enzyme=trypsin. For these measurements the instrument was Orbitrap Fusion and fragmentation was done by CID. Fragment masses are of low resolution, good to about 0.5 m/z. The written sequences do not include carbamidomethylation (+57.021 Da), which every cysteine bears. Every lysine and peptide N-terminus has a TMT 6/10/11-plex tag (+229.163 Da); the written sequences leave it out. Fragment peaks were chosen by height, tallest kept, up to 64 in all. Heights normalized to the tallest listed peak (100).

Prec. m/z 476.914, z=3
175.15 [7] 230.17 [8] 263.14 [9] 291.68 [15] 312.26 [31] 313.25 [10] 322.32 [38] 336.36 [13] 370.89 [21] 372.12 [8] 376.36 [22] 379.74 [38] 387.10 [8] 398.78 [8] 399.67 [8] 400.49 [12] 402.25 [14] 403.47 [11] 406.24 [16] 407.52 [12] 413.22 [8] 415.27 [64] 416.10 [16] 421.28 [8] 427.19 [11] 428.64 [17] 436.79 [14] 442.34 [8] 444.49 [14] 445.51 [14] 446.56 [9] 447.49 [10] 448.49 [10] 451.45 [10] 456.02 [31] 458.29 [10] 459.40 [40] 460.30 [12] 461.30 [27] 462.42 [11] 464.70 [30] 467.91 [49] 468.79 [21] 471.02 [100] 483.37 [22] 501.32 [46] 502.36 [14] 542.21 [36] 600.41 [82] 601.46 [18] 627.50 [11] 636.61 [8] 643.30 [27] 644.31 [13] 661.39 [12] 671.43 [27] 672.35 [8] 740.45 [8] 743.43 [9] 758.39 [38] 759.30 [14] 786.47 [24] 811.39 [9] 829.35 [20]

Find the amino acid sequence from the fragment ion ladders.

A precursor at m/z 476.914 with charge 3+ means a neutral mass of 1427.720 Da.

y series, C-terminal residue first, counted from water plus a proton (19.018):
y1 175.15: +156.13 = R
y2 312.26: +137.11 = H
y3 427.19: +114.93 = D
y4 542.21: +115.02 = D
y5 643.30: +101.09 = T
y6 758.39: +115.09 = D
y7 829.35: +70.96 = A
Step from the final y ion to the whole peptide (MH+): 599.38 = a gap that this step does not resolve

b ladder, read from the N-terminal end, beginning with a proton (1.007):
b(n) 501.32: +500.31 = a gap that fits D + R, after taking off the terminal +229.16 (order open)
b(n) 600.41: +99.09 = V
b(n) 671.43: +71.02 = A
b(n) 786.47: +115.04 = D

These steps get as far as <gap 500.31>VADTDDHR, leaving the gaps open.

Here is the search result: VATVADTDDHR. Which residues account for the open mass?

- [TMT6plex]-VAT: calculated 500.316, observed 500.31
Calculated mass 1427.721 Da; observed 1427.720 Da.

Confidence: almost certain
Assignments:
175.15 y1+
312.26 y2+
322.32 y5++
336.36 b5++
379.74 y6++
415.27 y7++
427.19 y3+
444.49 b7++
464.70 y8++
471.02 precursor-H2O+++
483.37 b3-H2O+
501.32 b3+
502.36 b3+ M+1
542.21 y4+
600.41 b4+
601.46 b4+ M+1
643.30 y5+
644.31 y5+ M+1
671.43 b5+
672.35 b5+ M+1
758.39 y6+
759.30 y6+ M+1
786.47 b6+
829.35 y7+